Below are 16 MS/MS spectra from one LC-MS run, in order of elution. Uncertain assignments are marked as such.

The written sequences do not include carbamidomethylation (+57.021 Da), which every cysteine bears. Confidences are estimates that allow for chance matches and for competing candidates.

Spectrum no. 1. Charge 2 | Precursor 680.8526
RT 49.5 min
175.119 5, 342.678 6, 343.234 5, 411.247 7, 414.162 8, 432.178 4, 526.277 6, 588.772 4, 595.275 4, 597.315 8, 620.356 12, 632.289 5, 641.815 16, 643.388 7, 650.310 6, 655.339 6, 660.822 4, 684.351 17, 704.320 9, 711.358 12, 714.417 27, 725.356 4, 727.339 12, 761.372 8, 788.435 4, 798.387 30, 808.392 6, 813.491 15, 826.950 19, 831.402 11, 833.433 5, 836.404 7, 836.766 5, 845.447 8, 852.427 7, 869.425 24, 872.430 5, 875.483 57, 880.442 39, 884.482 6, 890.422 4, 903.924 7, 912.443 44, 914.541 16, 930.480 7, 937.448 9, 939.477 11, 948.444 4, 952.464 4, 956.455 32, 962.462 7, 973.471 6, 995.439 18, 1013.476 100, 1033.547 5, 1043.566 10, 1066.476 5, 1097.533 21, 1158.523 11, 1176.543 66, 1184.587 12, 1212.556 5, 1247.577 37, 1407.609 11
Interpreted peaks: 343.23 y3, 643.39 y6, 714.42 y7, 813.49 y8, 914.54 y9, 1043.57 y10, 1097.53 b11-18
Likeliest peptide: STEETVAAQTPVK
How sure: moderate, 70%
Competing matches: none in contention
Neutral mass: 1359.691 Da

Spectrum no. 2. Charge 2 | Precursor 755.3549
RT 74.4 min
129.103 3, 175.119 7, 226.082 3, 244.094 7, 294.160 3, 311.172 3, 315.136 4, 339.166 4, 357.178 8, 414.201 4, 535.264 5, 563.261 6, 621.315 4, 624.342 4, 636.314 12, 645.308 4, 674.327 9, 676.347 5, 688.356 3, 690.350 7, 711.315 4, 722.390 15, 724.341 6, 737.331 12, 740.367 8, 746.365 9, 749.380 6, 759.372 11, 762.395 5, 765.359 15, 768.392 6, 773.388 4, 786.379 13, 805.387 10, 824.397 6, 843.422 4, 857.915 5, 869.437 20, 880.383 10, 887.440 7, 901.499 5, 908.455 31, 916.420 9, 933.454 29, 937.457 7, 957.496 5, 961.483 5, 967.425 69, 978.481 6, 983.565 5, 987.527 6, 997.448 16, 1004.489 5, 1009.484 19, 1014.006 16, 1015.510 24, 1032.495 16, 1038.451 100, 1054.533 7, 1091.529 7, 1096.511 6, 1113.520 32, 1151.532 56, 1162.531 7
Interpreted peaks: 175.12 y1, 535.26 y4, 636.31 y5, 765.36 y6, 880.38 y7, 967.43 y8, 1038.45 y9, 1151.53 y10, 244.09 b2, 357.18 b3, 226.08 b2-18, 339.17 b3-18
Likeliest peptide: ENLLASDETSCLR picked at isotope +2
How sure: high, 90%
Competing matches: none in contention
Chemical formula: C60H102N18O25S | Backbone bonds with an ion: 9 of 12 | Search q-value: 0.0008 | Neutral mass: 1508.695 Da (M+2 peak)

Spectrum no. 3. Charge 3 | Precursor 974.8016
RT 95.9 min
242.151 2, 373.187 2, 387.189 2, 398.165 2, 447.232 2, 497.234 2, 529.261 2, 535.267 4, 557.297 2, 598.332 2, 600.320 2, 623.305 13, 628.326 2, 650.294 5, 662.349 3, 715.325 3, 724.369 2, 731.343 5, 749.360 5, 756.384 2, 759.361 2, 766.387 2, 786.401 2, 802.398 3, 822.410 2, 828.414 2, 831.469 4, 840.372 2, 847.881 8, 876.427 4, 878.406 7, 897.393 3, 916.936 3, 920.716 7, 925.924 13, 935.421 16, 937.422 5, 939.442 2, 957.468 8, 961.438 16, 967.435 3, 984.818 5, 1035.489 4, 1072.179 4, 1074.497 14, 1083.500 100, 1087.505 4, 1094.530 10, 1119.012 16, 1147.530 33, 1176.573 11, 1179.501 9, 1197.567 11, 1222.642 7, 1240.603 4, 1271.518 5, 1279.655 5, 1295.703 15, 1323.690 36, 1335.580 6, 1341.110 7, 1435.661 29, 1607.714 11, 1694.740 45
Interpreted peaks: 831.47 y8, 1176.57 y11, 1435.66 y14, 1607.71 y16, 1694.74 y17, 847.88 y17^2+, 897.39 y18^2+, 925.92 y19^2+, 961.44 y20^2+, 1083.50 y22^2+, 1119.01 y23^2+, 1147.53 y24^2+, 242.15 b2, 529.26 b5, 628.33 b6, 756.38 b8, 1074.50 y22-18^2+, 373.19 internal-GAPF, 387.19 internal-TGEV
Likeliest peptide: LQTGEVGAPFAGVSGDSGDSEEGREALASK picked at isotope +1
How sure: high, 90%
Competing matches: none in contention
Chemical formula: C121H193N35O49 | Backbone bonds with an ion: 13 of 29 | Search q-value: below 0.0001 | Neutral mass: 2921.383 Da (M+1 peak)

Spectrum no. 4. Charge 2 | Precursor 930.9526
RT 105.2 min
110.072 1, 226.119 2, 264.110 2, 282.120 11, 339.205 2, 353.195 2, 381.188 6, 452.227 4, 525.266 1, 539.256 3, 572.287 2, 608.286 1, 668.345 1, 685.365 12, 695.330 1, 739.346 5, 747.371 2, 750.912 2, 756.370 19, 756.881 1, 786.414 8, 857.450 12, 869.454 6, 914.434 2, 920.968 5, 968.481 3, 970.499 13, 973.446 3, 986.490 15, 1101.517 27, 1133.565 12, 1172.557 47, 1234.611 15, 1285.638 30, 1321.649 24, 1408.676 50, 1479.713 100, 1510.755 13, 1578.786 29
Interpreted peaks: 572.29 y4, 756.37 y6, 869.45 y7, 970.50 y8, 1133.57 y9, 1234.61 y10, 1321.65 y11, 1408.68 y12, 1479.71 y13, 1578.79 y14, 282.12 b3, 381.19 b4, 452.23 b5, 539.26 b6, 739.35 y6-17, 264.11 b3-18, 608.29 b7-18, 973.45 b10-18, 353.20 a4, 110.07 imm(H)
Likeliest peptide: SGHVASSTYTLPSSYFR picked at isotope +1
How sure: very high, 99%
Competing matches: none in contention
Chemical formula: C83H122N22O27 | Backbone bonds with an ion: 10 of 16 | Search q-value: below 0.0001 | Neutral mass: 1859.891 Da (M+1 peak)

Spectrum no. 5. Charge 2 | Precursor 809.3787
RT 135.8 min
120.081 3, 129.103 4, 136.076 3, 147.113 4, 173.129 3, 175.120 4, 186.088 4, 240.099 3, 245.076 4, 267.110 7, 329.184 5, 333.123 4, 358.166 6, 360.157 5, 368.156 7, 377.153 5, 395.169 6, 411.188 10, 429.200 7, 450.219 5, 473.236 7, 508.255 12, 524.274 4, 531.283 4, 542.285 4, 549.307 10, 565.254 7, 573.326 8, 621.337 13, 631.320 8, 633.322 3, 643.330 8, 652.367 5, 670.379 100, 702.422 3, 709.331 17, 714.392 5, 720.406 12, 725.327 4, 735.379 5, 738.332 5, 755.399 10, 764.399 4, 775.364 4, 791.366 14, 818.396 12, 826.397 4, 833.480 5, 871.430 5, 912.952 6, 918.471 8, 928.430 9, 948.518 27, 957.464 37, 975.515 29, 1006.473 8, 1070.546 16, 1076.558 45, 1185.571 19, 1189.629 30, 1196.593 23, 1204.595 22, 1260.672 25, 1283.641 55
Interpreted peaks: 147.11 y1, 755.40 y6, 957.46 y8, 1070.55 y9, 1185.57 y10, 186.09 b2, 333.12 b3, 129.10 y1-18, 120.08 imm(F), 136.08 imm(Y)
Likeliest peptide: ANM[Oxidation]PDISDLNAFYK picked at isotope +3
How sure: low, 60%
Competing matches: none in contention
Neutral mass: 1616.743 Da (M+3 peak)

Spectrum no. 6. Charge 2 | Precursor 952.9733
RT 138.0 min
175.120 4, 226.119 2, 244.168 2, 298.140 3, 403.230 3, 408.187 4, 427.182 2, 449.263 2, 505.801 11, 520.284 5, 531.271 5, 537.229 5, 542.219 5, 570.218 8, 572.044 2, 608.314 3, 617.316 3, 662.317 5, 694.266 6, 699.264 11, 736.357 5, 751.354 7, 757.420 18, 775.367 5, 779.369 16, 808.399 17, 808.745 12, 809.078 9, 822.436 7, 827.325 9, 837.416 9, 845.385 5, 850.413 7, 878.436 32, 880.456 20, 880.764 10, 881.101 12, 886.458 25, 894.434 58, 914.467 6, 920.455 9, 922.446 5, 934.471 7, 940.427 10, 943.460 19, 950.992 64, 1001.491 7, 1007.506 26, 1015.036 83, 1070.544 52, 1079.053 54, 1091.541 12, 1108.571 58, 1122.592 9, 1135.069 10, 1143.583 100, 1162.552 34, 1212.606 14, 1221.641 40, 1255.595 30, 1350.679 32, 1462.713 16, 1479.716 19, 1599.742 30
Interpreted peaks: 175.12 y1, 520.28 y4, 736.36 y6, 837.42 y7, 894.43 y8, 1007.51 y9, 1108.57 y10, 1221.64 y11, 1350.68 y12, 1479.72 y13, 1255.60 b13, 1091.54 y10-17, 1462.71 y13-17, 408.19 b5-17, 537.23 b6-17, 779.37 b8-17, 943.46 prec-18^2+, 226.12 internal-AGP, 298.14 internal-PAE, 427.18 internal-PAEE
Likeliest peptide: QAGPAEEITLGTSETPFR picked at isotope +1
How sure: moderate, 70%
Competing matches: Q[Deamidated]AGPAEEITLGTSETPFR, very low, 25%
Neutral mass: 1903.932 Da (M+1 peak)

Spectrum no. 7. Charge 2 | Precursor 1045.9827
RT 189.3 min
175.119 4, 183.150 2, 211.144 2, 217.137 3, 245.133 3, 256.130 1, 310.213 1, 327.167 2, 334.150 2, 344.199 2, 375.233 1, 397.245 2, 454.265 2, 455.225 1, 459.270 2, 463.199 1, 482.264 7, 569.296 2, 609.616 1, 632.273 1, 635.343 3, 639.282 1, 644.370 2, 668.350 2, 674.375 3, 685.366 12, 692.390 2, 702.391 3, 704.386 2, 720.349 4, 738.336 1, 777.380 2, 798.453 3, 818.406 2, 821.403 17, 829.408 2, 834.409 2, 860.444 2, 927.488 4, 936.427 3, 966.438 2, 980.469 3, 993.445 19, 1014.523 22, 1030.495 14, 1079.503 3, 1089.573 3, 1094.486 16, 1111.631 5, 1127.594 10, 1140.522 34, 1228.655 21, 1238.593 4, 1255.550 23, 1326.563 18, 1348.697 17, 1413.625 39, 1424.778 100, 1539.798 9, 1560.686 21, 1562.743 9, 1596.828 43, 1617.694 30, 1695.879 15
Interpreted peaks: 175.12 y1, 375.23 y3, 720.35 y6, 821.40 y7, 936.43 y8, 993.45 y9, 1140.52 y10, 1255.55 y11, 1326.56 y12, 1413.63 y13, 1560.69 y14, 1617.69 y15, 245.13 b2, 344.20 b3, 455.23 b4-18, 1079.50 b10-18, 217.14 a2
Likeliest peptide: MLVEGFSADFGDTSEELSR picked at isotope +1
How sure: very high, 99%
Competing matches: none in contention
Chemical formula: C89H136N22O34S | Backbone bonds with an ion: 14 of 18 | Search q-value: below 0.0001 | Neutral mass: 2089.951 Da (M+1 peak)

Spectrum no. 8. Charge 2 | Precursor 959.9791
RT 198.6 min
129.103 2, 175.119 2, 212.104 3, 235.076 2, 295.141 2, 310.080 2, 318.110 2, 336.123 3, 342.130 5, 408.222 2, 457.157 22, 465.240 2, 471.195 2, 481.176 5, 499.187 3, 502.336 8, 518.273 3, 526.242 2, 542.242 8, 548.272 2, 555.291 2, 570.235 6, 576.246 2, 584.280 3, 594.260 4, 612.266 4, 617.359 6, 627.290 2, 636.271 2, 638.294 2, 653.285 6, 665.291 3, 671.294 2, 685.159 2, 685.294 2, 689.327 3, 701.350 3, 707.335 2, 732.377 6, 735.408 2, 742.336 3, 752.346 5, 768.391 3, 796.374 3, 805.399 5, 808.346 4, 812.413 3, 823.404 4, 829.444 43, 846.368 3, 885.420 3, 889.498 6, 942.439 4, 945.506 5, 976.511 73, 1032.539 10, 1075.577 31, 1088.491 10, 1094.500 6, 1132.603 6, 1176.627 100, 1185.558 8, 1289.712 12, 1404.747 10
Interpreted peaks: 175.12 y1, 502.34 y4, 617.36 y5, 829.44 y7, 976.51 y8, 1075.58 y9, 1176.63 y10, 1289.71 y11, 1404.75 y12, 742.34 b7, 942.44 b9, 812.41 y7-17, 342.13 internal-PED, 457.16 internal-PEDD, 671.29 internal-PEDDIT
Likeliest peptide: TAPEDDITVFPDDTLLR picked at isotope +1
How sure: very high, 99%
Competing matches: none in contention
Chemical formula: C84H132N20O31 | Backbone bonds with an ion: 9 of 16 | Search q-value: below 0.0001 | Neutral mass: 1917.944 Da (M+1 peak)

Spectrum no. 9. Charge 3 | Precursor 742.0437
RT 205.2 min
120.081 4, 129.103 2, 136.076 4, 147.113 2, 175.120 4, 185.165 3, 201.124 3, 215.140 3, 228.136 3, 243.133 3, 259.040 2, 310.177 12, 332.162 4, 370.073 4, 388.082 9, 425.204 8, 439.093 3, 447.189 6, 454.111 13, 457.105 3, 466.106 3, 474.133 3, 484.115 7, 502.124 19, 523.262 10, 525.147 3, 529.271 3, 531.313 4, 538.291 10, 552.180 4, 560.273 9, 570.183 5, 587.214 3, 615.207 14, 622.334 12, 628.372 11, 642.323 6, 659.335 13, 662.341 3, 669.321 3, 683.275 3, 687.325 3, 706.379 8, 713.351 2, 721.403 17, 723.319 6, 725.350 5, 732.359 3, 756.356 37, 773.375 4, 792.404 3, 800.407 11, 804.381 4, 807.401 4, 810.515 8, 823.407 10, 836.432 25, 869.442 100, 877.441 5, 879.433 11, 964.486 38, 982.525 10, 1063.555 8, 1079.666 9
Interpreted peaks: 175.12 y1, 523.26 y4, 622.33 y5, 721.40 y6, 836.43 y7, 964.49 y8, 1063.56 y9, 800.41 b8, 185.17 a2, 120.08 imm(F)
Likeliest peptide: VITGSDVQVCTVQDVVSNFR picked at isotope +1
How sure: high, 90%
Competing matches: none in contention
Chemical formula: C94H155N27O33S | Backbone bonds with an ion: 8 of 19 | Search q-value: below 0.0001 | Neutral mass: 2223.109 Da (M+1 peak)

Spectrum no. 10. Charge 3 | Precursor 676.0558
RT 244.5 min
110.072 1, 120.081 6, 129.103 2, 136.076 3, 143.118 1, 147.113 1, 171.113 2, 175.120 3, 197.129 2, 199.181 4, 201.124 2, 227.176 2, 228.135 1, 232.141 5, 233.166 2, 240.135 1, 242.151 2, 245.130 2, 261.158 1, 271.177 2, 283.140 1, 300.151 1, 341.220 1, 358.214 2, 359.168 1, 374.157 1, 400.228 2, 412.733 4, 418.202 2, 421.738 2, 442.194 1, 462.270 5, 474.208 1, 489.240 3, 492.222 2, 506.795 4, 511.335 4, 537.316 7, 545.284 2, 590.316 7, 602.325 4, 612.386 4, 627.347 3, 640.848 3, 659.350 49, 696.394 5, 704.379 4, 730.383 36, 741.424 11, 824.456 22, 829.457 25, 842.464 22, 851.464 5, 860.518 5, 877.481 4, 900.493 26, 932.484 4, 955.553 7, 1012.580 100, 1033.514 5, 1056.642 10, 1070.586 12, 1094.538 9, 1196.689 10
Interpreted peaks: 175.12 y1, 232.14 y2, 418.20 y4, 489.24 y5, 602.33 y6, 659.35 y7, 730.38 y8, 829.46 y9, 900.49 y10, 1070.59 y12, 511.34 b5, 612.39 b6, 741.42 b7, 842.46 b8, 421.74 b8^2+, 955.55 b9, 1012.58 b10, 506.80 b10^2+, 1196.69 b12, 824.46 b8-18, 412.73 b8-18^2+, 143.12 internal-AV-28, 171.11 internal-AV, 201.12 internal-VT, 228.14 internal-VAG, 242.15 internal-AAV, 341.22 internal-GIAV
Likeliest peptide: RIAAVTETIGIAVAGLAADGR picked at isotope +1
How sure: very high, 99%
Competing matches: none in contention
Chemical formula: C87H153N27O28 | Backbone bonds with an ion: 15 of 20 | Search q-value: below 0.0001 | Neutral mass: 2025.146 Da (M+1 peak)

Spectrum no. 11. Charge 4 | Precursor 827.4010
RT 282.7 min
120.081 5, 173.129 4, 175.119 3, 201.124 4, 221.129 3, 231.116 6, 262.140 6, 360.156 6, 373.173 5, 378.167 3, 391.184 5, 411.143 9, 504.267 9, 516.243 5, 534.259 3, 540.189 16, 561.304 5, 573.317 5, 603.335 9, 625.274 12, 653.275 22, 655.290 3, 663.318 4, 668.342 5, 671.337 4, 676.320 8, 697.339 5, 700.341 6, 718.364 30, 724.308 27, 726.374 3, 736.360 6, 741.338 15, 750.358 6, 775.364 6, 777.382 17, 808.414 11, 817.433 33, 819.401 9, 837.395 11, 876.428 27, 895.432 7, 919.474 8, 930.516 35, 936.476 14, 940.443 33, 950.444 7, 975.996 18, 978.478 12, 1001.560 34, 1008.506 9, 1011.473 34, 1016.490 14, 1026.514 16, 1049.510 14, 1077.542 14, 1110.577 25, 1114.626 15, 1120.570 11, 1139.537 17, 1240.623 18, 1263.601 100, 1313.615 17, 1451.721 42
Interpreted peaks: 175.12 y1, 561.30 y4, 676.32 y5, 777.38 y6, 940.44 y7, 1011.47 y8, 1139.54 y9, 1451.72 y12, 726.37 y12^2+, 876.43 y14^2+, 1263.60 y22^2+, 378.17 b3, 534.26 b5, 231.12 b2-18, 360.16 b3-18, 516.24 b5-18, 663.32 b6-18, 819.40 b8-18, 837.40 b16-18^2+, 221.13 a2, 373.17 internal-DEK, 120.08 imm(F)
Likeliest peptide: FTEVGFVGDDTSSIVHYLAQQAYTDEKER picked at isotope +1
How sure: high, 90%
Competing matches: none in contention
Chemical formula: C146H217N37O51 | Backbone bonds with an ion: 12 of 28 | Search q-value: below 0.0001 | Neutral mass: 3305.575 Da (M+1 peak)

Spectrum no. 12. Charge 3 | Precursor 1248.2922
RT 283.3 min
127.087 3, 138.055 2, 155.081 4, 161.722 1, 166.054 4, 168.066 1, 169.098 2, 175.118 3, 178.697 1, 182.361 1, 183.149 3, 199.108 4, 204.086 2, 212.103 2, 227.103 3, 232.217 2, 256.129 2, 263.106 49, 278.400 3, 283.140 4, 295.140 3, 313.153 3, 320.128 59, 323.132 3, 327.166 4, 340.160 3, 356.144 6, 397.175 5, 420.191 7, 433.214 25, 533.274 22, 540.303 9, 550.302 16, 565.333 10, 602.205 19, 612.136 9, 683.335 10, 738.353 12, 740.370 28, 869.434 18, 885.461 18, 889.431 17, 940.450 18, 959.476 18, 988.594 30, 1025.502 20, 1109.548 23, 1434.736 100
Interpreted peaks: 166.05 y1, 263.11 y2, 320.13 y3, 433.21 y4, 155.08 b2, 340.16 b4, 550.30 b6, 1434.74 b14, 199.11 y2-64, 256.13 y3-64, 323.13 b4-17, 420.19 b5-17, 533.27 b6-17, 959.48 b10-17, 127.09 a2, 169.10 internal-PA, 212.10 internal-NP, 227.10 internal-PE, 283.14 internal-PAN, 356.14 internal-PEE, 540.30 internal-PDTII, 565.33 internal-PKPEI
Likeliest peptide: GPANPLPDTIIVMDPKPEIPVVQPEEMDEGVLGPM[Oxidation] picked at isotope +2
How sure: low, 55%
Competing matches: none in contention
Neutral mass: 3741.855 Da (M+2 peak)

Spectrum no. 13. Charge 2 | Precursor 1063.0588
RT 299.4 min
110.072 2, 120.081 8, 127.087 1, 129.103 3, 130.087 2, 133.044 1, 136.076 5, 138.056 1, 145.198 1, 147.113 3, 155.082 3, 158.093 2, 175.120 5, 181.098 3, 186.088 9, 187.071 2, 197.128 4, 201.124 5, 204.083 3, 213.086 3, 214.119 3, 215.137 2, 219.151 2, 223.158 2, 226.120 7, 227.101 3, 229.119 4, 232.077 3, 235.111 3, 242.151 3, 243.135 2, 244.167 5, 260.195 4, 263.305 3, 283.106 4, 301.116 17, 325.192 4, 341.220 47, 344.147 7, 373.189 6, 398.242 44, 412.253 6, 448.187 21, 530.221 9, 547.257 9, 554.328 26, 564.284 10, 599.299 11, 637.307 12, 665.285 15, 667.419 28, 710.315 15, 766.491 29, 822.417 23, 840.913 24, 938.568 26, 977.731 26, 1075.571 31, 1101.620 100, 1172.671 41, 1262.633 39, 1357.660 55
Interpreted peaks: 147.11 y1, 244.17 y2, 341.22 y3, 398.24 y4, 554.33 y6, 667.42 y7, 766.49 y8, 938.57 y10, 1101.62 y11, 1172.67 y12, 186.09 b2, 301.12 b3, 448.19 b4, 547.26 b5, 710.32 b6, 129.10 y1-18, 130.09 y1-17, 283.11 b3-18, 530.22 b5-17, 158.09 a2, 127.09 internal-GP-28, 155.08 internal-GP, 187.07 internal-AD, 214.12 internal-GVG, 235.11 internal-AY, 243.14 internal-LE, 120.08 imm(F), 136.08 imm(Y)
Likeliest peptide: NADFVYLEAYTAVLGVGPPK picked at isotope +1
How sure: very high, 99%
Competing matches: none in contention
Chemical formula: C100H150N22O29 | Backbone bonds with an ion: 15 of 19 | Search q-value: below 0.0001 | Neutral mass: 2124.103 Da (M+1 peak)

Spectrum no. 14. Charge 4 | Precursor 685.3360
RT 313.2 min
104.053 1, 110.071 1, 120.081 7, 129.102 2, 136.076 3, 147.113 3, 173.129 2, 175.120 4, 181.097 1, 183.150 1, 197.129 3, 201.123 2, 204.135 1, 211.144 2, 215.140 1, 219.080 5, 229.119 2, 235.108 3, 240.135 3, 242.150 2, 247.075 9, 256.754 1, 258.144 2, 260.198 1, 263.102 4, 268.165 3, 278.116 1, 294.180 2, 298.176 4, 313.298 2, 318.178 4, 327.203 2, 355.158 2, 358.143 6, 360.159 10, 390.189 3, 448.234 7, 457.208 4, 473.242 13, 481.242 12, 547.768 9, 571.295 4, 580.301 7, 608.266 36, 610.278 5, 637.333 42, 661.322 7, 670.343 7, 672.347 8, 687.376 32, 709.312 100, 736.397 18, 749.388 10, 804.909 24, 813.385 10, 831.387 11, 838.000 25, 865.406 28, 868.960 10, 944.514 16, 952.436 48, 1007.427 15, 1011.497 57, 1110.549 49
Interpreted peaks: 175.12 y1, 448.23 y3, 608.27 y4, 709.31 y5, 355.16 y5^2+, 865.41 y7, 952.44 y8, 831.39 y15^2+, 215.14 b2, 197.13 b2-18, 298.18 b3-18, 240.14 internal-VSA-18, 258.14 internal-VSA, 104.05 imm(M), 110.07 imm(H), 136.08 imm(Y)
Likeliest peptide: LTTPTYGDLNHLVSAAMSGVTCCLR picked at isotope +1
How sure: high, 85%
Competing matches: none in contention
Chemical formula: C115H189N33O38S3 | Backbone bonds with an ion: 8 of 24 | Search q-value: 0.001 | Neutral mass: 2737.315 Da (M+1 peak)

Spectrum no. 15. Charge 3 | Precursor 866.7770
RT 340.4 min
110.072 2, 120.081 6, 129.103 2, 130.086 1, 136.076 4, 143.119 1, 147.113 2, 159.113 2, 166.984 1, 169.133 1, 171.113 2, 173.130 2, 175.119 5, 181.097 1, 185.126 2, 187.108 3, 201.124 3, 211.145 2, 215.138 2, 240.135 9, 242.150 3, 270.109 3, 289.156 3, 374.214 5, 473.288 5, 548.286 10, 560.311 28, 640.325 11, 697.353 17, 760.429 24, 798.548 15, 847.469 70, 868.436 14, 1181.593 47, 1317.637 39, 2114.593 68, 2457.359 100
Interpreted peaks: 175.12 y1, 374.21 y4, 473.29 y5, 560.31 y6, 760.43 y8, 847.47 y9, 1181.59 y12, 187.11 b2, 1317.64 b12, 159.11 a2, 143.12 internal-AV-28, 171.11 internal-AV, 173.13 internal-SL-28, 201.12 internal-SL, 242.15 internal-AAV, 110.07 imm(H), 120.08 imm(F), 136.08 imm(Y)
Likeliest peptide: SVFSEVLEHFAAVNGYSSLSVAGAR picked at isotope +1
How sure: high, 90%
Competing matches: none in contention
Chemical formula: C116H177N31O37 | Backbone bonds with an ion: 9 of 24 | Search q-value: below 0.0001 | Neutral mass: 2597.309 Da (M+1 peak)

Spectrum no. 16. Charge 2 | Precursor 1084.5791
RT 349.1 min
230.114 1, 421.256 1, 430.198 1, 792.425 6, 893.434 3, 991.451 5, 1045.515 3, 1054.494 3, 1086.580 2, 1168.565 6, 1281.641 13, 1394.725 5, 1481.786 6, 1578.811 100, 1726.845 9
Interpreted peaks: 421.26 y3, 792.43 y6, 1168.57 y9, 1281.64 y10, 1394.73 y11, 1481.79 y12, 1578.81 y13, 230.11 internal-TQ
Likeliest peptide: VLTQFPSLLNFDELEFVR picked at isotope +1
How sure: high, 90%
Competing matches: none in contention
Chemical formula: C102H155N23O29 | Backbone bonds with an ion: 7 of 17 | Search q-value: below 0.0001 | Neutral mass: 2167.144 Da (M+1 peak)

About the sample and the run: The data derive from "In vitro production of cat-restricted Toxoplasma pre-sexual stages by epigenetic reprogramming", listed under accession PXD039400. Species listed for the study: Homo sapiens and Toxoplasma gondii RH. The study tests whether the transcription factors AP2XII-1 and AP2XI-2 repress merozoite genes in Toxoplasma tachyzoites. Human fibroblasts were infected with an RH strain in which both factors carry auxin-inducible degrons. The cells were treated with indole-3-acetic acid for 24, 32 or 48 h or mock-treated, and whole-proteome changes were measured in three biological replicates per condition. Conditions of this sample: strain: RH AP2XII-1 mAID / AP2XI-2 mAID; material: infected human foreskin fibroblast cells; genotype: AP2XII-1 and AP2XI-2 conditional double knockdown (auxin-inducible degron); treatment: indole-3-acetic acid (AP2 depletion); time: 48 h; medium: DMEM with 10% fetal bovine serum. Digest: trypsin. The mass spectrometer was Q Exactive HF.